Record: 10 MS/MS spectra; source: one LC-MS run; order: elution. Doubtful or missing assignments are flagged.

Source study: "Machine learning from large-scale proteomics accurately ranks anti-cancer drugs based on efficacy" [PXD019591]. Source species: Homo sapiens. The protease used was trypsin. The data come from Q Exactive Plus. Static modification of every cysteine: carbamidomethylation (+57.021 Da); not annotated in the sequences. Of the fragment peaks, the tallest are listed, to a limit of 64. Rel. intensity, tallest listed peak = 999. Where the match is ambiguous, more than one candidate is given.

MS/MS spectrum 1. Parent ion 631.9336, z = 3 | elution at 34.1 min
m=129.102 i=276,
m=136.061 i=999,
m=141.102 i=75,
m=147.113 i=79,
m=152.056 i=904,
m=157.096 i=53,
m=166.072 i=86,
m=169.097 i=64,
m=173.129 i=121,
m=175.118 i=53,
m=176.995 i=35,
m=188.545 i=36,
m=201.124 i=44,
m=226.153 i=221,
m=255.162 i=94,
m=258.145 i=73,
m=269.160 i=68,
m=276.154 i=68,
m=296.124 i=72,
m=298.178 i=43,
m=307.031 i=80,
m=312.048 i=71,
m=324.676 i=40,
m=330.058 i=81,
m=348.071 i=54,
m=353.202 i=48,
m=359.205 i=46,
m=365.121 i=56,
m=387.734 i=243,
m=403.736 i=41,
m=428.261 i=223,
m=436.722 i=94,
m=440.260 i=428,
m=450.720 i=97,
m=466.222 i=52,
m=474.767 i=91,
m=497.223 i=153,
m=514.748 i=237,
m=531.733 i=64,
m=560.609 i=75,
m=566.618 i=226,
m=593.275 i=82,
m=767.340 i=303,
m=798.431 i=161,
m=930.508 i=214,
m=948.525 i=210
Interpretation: SRLT[Phospho]PVS[Phospho]PESSSTEEK [75%]; or S[Phospho]RLTPVS[Phospho]PESSSTEEK [25%]
Measured neutral mass: 1892.779 Da
Assignments, assuming the first: 129.102 [y1-18]; 147.113 [y1]; 258.145 [y2-18]; 269.160 [b5-98^2]; 276.154 [y2]; 440.260 [b4-98]; 450.720 [b8-98^2]; 497.223 [y9^2]; 531.733 [y10-98^2]; 593.275 [y5]; 767.340 [y7]

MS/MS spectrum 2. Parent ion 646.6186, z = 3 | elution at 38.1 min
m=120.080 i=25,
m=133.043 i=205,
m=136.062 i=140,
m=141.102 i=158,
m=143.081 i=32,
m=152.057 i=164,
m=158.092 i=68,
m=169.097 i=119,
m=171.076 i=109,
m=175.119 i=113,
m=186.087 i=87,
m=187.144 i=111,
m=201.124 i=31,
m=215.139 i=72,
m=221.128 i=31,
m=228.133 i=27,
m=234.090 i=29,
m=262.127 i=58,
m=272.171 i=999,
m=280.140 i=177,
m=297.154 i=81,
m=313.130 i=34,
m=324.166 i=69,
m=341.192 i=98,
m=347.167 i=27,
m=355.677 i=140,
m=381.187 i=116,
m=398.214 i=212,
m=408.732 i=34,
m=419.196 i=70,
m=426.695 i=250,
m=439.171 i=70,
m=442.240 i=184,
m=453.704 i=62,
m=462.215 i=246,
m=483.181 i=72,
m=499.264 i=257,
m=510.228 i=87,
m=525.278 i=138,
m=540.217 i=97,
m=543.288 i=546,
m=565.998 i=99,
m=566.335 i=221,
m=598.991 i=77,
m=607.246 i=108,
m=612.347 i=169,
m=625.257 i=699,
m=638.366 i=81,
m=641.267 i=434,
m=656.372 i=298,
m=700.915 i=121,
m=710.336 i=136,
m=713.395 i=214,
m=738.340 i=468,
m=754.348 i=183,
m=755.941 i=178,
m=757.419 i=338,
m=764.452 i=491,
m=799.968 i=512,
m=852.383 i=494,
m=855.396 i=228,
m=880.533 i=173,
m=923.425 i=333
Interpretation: AAHTEDINACTLTTS[Phospho]PR [99%]
Intensity explained: 64%
Backbone bonds with an ion: 15 of 16
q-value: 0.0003
Measured neutral mass: 1936.834 Da
Assignments: 133.043 [imm(C(cam))]; 143.081 [b2]; 158.092 [y1-17]; 175.119 [y1]; 186.087 [internal-NA]; 187.144 [internal-TL-28]; 215.139 [internal-TL]; 228.133 [internal-IN]; 262.127 [b3-18]; 272.171 [y2]; 280.140 [b3]; 313.130 [b6^2]; 341.192 [y3-98]; 381.187 [b4]; 419.196 [y7-18^2]; 426.695 [b8^2]; 439.171 [y3]; 442.240 [y4-98]; 453.704 [b9-17^2]; 462.215 [b9^2]; 483.181 [internal-HTED]; 510.228 [b5]; 540.217 [y4]; 543.288 [y5-98]; 607.246 [b6-18]; 625.257 [b6]; 641.267 [y5]; 656.372 [y6-98]; 738.340 [b7]; 754.348 [y6]; 757.419 [y7-98]; 852.383 [b8]; 855.396 [y7]; 923.425 [b9]

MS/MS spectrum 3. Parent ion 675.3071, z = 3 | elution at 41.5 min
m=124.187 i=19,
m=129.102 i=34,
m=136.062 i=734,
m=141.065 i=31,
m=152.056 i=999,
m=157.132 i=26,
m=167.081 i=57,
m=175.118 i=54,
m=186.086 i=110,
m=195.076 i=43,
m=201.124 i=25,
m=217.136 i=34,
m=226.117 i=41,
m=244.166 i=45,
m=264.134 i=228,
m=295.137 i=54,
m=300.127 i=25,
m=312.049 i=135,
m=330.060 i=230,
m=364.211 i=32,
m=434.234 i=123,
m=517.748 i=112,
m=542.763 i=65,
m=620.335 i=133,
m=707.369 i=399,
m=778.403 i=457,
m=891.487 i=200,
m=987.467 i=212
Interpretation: ANNSQEPS[Phospho]PQLASSVASTR [75%]; or ANNS[Phospho]QEPSPQLASSVASTR [10%]
Measured neutral mass: 2022.899 Da
Assignments, assuming the first: 175.118 [y1]; 186.086 [b2]; 300.127 [b3]; 434.234 [y4]; 620.335 [y6]; 707.369 [y7]; 778.403 [y8]; 891.487 [y9]

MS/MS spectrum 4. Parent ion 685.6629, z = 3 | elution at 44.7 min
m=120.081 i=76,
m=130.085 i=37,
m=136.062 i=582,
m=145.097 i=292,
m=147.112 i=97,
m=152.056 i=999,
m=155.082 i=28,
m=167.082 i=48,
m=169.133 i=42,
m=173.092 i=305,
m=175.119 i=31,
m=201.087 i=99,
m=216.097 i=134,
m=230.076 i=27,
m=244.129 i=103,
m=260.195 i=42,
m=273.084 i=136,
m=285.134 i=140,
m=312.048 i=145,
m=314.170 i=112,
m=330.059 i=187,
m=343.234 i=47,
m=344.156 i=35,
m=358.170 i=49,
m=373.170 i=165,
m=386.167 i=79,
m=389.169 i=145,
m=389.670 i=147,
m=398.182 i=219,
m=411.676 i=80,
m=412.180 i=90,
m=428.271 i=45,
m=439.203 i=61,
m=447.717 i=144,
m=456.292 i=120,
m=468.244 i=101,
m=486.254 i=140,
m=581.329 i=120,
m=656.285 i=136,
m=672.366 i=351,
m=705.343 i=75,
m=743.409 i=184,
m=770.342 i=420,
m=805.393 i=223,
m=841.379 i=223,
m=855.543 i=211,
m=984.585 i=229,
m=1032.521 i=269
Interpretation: TAAELLQSQGSQAGGSQT[Phospho]LK [70%]; or TAAELLQSQGSQAGGS[Phospho]QTLK [25%]
Measured neutral mass: 2053.967 Da
Assignments, assuming the first: 130.085 [y1-17]; 145.097 [a2]; 147.112 [y1]; 155.082 [b2-18]; 173.092 [b2]; 244.129 [b3]; 260.195 [y2]; 285.134 [y4^2]; 314.170 [internal-AEL]; 343.234 [y3-98]; 344.156 [internal-QSQ]; 373.170 [b4]; 468.244 [b5-18]; 486.254 [b5]; 581.329 [b6-18]; 656.285 [y13-17^2]; 672.366 [y7-98]; 743.409 [y8-98]; 770.342 [y7]; 841.379 [y8]

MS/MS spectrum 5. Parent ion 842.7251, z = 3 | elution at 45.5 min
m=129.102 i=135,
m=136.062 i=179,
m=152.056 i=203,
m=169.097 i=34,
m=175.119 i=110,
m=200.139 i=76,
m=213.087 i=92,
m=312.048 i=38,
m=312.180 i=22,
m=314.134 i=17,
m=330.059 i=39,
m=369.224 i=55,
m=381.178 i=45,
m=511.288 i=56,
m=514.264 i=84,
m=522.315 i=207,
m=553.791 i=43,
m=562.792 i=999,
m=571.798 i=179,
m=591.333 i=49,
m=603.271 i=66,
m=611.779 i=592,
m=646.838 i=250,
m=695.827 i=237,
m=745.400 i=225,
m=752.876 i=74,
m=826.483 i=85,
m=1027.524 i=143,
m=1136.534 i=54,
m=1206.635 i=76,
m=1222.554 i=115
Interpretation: AKS[Phospho]ELTLTPDPAPPMAHS[Phospho]PLHR [65%]; or AKSELTLT[Phospho]PDPAPPMAHS[Phospho]PLHR [15%]; or AKSELT[Phospho]LTPDPAPPMAHS[Phospho]PLHR [5%]
Measured neutral mass: 2525.153 Da
Assignments, assuming the first: 169.097 [internal-PA]; 175.119 [y1]; 200.139 [b2]; 213.087 [internal-PD]; 312.180 [y2]; 314.134 [internal-TPD]; 381.178 [internal-PDPA]; 511.288 [b5-98]; 514.264 [y9-98^2]; 522.315 [y4]; 562.792 [y10-98^2]; 591.333 [y5-98]; 603.271 [y10-17^2]; 611.779 [y10^2]; 646.838 [y12-98^2]; 695.827 [y12^2]; 752.876 [y14-98^2]; 1027.524 [y9-98]; 1136.534 [b10]; 1206.635 [b12-98]; 1222.554 [y10]

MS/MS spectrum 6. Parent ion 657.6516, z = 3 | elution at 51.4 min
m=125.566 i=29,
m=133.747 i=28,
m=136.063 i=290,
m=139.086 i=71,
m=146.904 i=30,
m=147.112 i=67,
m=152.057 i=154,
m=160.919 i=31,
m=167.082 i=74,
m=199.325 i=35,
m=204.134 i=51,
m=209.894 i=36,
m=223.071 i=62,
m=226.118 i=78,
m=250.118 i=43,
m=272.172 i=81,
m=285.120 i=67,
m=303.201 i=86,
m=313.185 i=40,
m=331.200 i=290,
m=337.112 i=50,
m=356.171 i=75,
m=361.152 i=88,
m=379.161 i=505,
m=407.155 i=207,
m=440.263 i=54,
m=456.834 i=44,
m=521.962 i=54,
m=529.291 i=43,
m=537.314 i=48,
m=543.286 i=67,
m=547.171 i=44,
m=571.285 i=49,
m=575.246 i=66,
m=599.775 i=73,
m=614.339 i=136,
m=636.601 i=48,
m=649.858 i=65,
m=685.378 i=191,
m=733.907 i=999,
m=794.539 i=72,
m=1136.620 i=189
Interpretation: [Gln->pyro-Glu]-QES[Phospho]PPAAAVRPFTPQPSK [90%]
Intensity explained: 48%
Backbone bonds with an ion: 7 of 17
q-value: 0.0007
Measured neutral mass: 1969.933 Da
Assignments: 147.112 [y1]; 223.071 [b2-18]; 226.118 [internal-PQ]; 313.185 [y3-18]; 331.200 [y3]; 407.155 [b4-98]; 529.291 [y9^2]; 571.285 [internal-PFTPQ]; 575.246 [b6-98]; 614.339 [y11^2]; 649.858 [y12^2]; 685.378 [y13^2]; 733.907 [y14^2]

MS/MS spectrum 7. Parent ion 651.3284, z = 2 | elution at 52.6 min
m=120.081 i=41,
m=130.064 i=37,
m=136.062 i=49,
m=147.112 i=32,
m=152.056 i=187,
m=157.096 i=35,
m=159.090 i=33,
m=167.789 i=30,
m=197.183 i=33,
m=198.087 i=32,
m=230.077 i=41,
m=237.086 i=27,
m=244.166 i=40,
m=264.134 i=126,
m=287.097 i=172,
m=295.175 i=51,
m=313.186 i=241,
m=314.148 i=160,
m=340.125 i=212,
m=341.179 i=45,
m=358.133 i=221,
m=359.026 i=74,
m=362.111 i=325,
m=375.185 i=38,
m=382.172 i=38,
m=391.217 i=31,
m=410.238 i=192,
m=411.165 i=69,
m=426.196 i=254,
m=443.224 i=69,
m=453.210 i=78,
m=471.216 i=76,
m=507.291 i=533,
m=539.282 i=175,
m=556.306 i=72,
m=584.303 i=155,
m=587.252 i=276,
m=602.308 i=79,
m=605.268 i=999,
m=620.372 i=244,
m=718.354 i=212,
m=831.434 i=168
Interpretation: AGGGDLLLPPS[Phospho]PK [99%]
Intensity explained: 74%
Backbone bonds with an ion: 7 of 12
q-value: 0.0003
Measured neutral mass: 1300.642 Da
Assignments: 147.112 [y1]; 230.077 [internal-GGD]; 244.166 [y2]; 287.097 [internal-GGGD]; 313.186 [y3-98]; 340.125 [b5-18]; 358.133 [b5]; 362.111 [internal-PPS[Phospho]]; 410.238 [y4-98]; 411.165 [y3]; 443.224 [a6]; 453.210 [b6-18]; 471.216 [b6]; 507.291 [y5-98]; 556.306 [a7]; 584.303 [b7]; 587.252 [y5-18]; 605.268 [y5]; 620.372 [y6-98]; 718.354 [y6]; 831.434 [y7]

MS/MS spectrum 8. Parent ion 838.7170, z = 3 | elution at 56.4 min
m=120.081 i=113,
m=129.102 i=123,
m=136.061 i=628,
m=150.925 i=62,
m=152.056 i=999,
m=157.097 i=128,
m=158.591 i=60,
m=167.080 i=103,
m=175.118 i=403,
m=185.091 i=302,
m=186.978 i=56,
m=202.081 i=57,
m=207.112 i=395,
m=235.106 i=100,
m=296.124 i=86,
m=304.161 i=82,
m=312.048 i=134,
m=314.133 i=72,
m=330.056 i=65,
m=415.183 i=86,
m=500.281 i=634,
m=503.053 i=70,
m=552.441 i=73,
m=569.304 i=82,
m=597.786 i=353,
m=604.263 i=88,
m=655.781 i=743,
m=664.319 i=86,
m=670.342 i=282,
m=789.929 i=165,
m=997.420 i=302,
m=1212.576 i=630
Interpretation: SFNSDSPSIIGVPSETQTS[Phospho]PVER [85%]
Intensity explained: 62%
Backbone bonds with an ion: 6 of 22
Measured neutral mass: 2513.129 Da
Assignments: 120.081 [imm(F)]; 129.102 [internal-GV-28]; 157.097 [internal-GV]; 167.080 [internal-SP-18]; 175.118 [y1]; 185.091 [internal-SP]; 202.081 [internal-NS]; 207.112 [a2]; 235.106 [b2]; 296.124 [internal-PSE-18]; 304.161 [y2]; 314.133 [internal-PSE]; 415.183 [internal-PSET]; 500.281 [y4]; 569.304 [y5-98]; 655.781 [y11^2]; 670.342 [y6-98]; 997.420 [y8]; 1212.576 [y11-98]

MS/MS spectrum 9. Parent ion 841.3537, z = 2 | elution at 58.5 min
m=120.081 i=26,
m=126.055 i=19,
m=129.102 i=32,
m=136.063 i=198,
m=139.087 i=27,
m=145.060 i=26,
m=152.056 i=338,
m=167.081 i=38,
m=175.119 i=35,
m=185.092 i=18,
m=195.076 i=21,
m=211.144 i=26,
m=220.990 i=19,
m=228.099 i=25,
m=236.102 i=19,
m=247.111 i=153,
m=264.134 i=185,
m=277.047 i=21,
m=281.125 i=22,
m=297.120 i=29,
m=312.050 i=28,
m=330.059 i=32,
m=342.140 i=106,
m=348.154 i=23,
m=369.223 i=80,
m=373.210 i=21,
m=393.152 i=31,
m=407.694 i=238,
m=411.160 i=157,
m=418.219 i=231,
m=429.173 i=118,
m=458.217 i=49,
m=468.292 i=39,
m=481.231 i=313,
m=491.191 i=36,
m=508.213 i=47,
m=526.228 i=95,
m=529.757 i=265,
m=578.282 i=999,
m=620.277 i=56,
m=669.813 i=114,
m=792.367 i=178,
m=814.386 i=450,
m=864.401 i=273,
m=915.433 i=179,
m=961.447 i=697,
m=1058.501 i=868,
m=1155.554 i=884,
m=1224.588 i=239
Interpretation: SGTNS[Phospho]PPPPFSDWGR [99%]
Intensity explained: 68%
Backbone bonds with an ion: 8 of 14
Measured neutral mass: 1680.693 Da
Assignments: 120.081 [imm(F)]; 145.060 [b2]; 175.119 [y1]; 228.099 [b3-18]; 342.140 [b4-18]; 418.219 [y3]; 429.173 [b5-98]; 481.231 [y8^2]; 526.228 [b6-98]; 529.757 [y9^2]; 578.282 [y10^2]; 620.277 [y5]; 669.813 [y12-98^2]; 792.367 [precursor-98^2]; 864.401 [y7]; 961.447 [y8]; 1058.501 [y9]; 1155.554 [y10]; 1224.588 [y11-98]

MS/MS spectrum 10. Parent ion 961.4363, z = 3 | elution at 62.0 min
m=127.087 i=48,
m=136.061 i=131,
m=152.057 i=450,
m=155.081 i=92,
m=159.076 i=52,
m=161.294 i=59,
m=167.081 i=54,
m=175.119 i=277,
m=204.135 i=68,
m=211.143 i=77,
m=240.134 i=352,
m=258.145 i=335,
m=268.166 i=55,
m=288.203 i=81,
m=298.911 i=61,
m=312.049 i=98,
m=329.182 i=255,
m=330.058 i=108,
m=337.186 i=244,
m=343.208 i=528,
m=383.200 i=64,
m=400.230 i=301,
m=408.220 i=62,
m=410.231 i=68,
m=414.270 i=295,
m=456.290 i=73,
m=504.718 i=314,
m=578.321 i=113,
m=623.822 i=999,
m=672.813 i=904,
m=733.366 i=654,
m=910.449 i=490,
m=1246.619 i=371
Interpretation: ASVAVSSFEHAGPSLPGLS[Phospho]PGACS[Phospho]LPAR [90%]
Intensity explained: 47%
Backbone bonds with an ion: 7 of 27
Measured neutral mass: 2881.287 Da
Assignments: 127.087 [internal-GP-28]; 155.081 [internal-GP]; 159.076 [b2]; 175.119 [y1]; 211.143 [internal-LP]; 240.134 [b3-18]; 258.145 [b3]; 268.166 [internal-LPG]; 329.182 [b4]; 343.208 [y3]; 456.290 [y4]; 504.718 [y9^2]; 672.813 [y13-98^2]; 910.449 [y9-98]